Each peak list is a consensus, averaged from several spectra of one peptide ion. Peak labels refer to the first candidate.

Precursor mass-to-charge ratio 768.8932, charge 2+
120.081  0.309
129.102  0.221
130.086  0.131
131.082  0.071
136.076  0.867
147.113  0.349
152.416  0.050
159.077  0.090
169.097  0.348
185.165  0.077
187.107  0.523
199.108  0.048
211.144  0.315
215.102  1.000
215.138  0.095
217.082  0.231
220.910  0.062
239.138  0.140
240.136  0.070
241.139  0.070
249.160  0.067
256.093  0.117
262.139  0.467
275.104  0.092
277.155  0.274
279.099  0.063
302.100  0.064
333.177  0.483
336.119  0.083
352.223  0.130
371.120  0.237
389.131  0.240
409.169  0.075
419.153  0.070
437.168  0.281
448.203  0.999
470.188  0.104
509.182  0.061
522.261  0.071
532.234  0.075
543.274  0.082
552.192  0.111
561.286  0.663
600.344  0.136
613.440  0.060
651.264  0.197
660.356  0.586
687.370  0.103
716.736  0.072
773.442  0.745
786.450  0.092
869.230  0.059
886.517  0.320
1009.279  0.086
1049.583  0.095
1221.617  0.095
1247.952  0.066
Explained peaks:
- y1 +K, 147.113
- y2 +D, 262.139
- y3 +A, 333.177
- y4 +N[+0.9840], 448.203
- y5 +L, 561.286
- y6 +V, 660.356
- y7 +I, 773.442
- y8 +I, 886.517
- y9 +Y, 1049.583
- b2 +VD, 215.102
- b6, 651.264
- y1-18, 129.102
- y1-17, 130.086
- y5-18, 543.274
- b5-18, 470.188
- a2, 187.107
- int(TG-28), 131.082
- int(TG), 159.077
- int(DT), 217.082
- int(YI-28), 249.160
- int(YI), 277.155
- int(DY), 279.099
- int(N[+0.9840]AD), 302.100
- int(GDY), 336.119
- int(DTGD), 389.131
- int(TGDY), 437.168
- immonium Y, 136.076
Proposed sequence: VDTGDYIIVLN[+0.9840]ADK (prob. 0.99)
Modified residues: deamidation on N11 | Molecular formula: C68H109N15O25 | Share of listed intensity explained: 73% | Cleavages seen: 10 of 13 | Stretches of unproven order: V1-D2, T3-D5

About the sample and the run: Source organism: Escherichia coli. MS/MS fragmentation: HCD.